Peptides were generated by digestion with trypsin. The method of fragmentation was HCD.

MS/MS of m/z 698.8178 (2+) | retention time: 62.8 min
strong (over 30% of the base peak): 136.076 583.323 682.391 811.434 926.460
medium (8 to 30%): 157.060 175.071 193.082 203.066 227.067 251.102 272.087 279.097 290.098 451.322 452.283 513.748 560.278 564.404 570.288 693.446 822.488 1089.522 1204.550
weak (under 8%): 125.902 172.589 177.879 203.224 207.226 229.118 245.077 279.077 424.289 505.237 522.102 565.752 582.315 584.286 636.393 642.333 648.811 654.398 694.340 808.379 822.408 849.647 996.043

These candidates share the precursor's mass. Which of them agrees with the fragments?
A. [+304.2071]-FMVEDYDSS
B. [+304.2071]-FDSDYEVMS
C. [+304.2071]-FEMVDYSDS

Select A ([+304.2071]-FMVEDYDSS).

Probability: 0.99
Explained peaks: b5 (926.46) | imm Y (136.08) | b2 (583.32) | b3 (682.39) | b4 (811.43) | b1 (452.28) | y2-H2O (175.07) | int(DY) (279.10) | b7 (1204.55) | int(DY-CO) (251.10) | int(DS) (203.07) | y2 (193.08) | b6 (1089.52) | y3-H2O (290.10) | int(ED-H2O) (227.07) | a3 (654.40) | int(VE) (229.12) | a1 (424.29) | int(ED) (245.08)